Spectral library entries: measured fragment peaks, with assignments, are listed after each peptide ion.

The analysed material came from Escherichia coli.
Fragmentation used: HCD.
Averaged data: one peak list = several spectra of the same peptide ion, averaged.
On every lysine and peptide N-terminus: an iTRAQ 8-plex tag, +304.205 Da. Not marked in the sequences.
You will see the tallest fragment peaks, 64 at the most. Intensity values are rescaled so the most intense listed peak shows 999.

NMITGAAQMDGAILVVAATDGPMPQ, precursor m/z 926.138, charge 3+
[101.072, 93] (immonium Q)
[102.056, 35]
[104.054, 102] (immonium M)
[110.072, 101]
[130.051, 73] (y1-NH3)
[130.066, 44]
[136.077, 52]
[139.088, 33]
[141.104, 33]
[143.101, 40]
[145.101, 49]
[147.078, 245] (y1)
[147.110, 44]
[155.083, 44] (internal-GP)
[159.093, 81]
[166.103, 56]
[171.114, 34] (internal-VA)
[175.120, 49]
[200.104, 66] (internal-AQ)
[201.088, 33]
[201.185, 113]
[203.185, 33]
[205.192, 39]
[213.162, 36] (internal-LV)
[219.195, 108]
[221.195, 33]
[223.202, 31]
[226.120, 35] (y2-H2O)
[227.104, 69] (y2-NH3)
[227.177, 34] (internal-IL)
[242.152, 39] (internal-GAI)
[244.093, 45] (internal-DGA)
[244.131, 999] (y2)
[259.095, 151]
[261.102, 39]
[270.111, 38] (internal-DGP)
[304.099, 81] (internal-MDG)
[305.212, 57] (intact tag)
[323.223, 46]
[375.135, 41] (internal-QMD)
[402.224, 47]
[418.297, 40]
[419.254, 56] (b1)
[446.749, 85]
[451.319, 143]
[482.268, 114]
[546.299, 65]
[550.296, 73] (b2)
[550.387, 51]
[611.819, 67]
[663.383, 132] (b3)
[669.333, 27]
[697.843, 165]
[719.387, 31]
[733.364, 107]
[764.432, 72] (b4)
[789.904, 34]
[821.454, 58] (b5)
[866.462, 40]
[892.490, 147] (b6)
[963.528, 126] (b7)
[1091.590, 136] (b8)
[1465.716, 81] (b12)
[1578.790, 27] (b13)
Posterior probability: 99%

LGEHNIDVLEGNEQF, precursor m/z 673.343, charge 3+
[101.072, 176] (immonium Q)
[102.056, 268] (immonium E)
[104.054, 64]
[110.072, 447] (immonium H)
[129.067, 82]
[130.069, 203]
[136.077, 198]
[139.088, 81]
[141.094, 62]
[141.104, 86]
[143.101, 133]
[145.101, 106]
[145.111, 85]
[147.109, 97]
[149.118, 80]
[157.099, 65]
[161.112, 106]
[163.099, 70]
[163.112, 94]
[165.119, 65]
[166.087, 167] (y1)
[166.103, 233]
[175.120, 97]
[187.091, 65]
[199.109, 160]
[201.185, 352]
[203.185, 107]
[205.192, 98]
[219.195, 313]
[221.196, 89]
[223.202, 104]
[227.104, 118]
[231.114, 71]
[240.100, 74]
[243.135, 73]
[257.133, 231]
[259.094, 207]
[261.102, 67]
[276.137, 149] (y2-H2O)
[277.118, 133] (y2-NH3)
[283.105, 72] (internal-EGN-H2O)
[284.126, 127]
[301.116, 59] (internal-EGN)
[305.212, 175] (intact tag)
[323.224, 134]
[326.156, 240]
[344.166, 341]
[371.214, 158] (b4++)
[418.296, 137] (b1)
[428.237, 368] (b5++)
[451.319, 435]
[470.782, 78]
[484.780, 113] (b6++)
[505.328, 59]
[533.780, 78] (b7-NH3++)
[542.293, 999] (b7++)
[564.405, 99]
[577.831, 98]
[591.827, 243] (b8++)
[604.363, 100] (b3)
[649.419, 421]
[658.432, 73]
[741.416, 80] (b4)
[899.579, 64]
Posterior probability: 99%